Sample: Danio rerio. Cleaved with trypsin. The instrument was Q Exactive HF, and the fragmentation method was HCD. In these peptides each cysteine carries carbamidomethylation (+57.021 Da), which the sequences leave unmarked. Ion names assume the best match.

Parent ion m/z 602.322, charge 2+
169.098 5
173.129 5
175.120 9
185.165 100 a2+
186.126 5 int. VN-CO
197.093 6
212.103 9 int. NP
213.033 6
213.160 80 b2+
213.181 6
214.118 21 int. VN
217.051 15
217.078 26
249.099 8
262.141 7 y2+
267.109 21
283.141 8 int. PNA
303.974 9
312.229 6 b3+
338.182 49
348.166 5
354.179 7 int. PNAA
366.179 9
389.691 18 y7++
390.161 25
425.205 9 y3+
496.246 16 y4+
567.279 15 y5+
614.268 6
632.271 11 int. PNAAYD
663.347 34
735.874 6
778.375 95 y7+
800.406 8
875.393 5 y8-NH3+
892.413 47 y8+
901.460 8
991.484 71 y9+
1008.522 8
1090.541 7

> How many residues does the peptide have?
The peptide is 11 residues long.

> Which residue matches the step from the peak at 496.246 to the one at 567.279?
It works out to 71.033, which fits alanine (A) (residue mass 71.037).

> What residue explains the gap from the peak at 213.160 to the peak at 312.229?
The step is 99.069; valine (V) has residue mass 99.068 and matches it.

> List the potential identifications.
IVVNPNAAYDK (prob. 99%)
Probably co-isolated: HEVISQGGVTHPIDYR, charge 3, m/z 603.31; its peaks: y1+ 175.120, b2+ 267.109, y2+ 338.182, b3+ 366.179, y5+ 663.347, y6+ 800.406, y7+ 901.460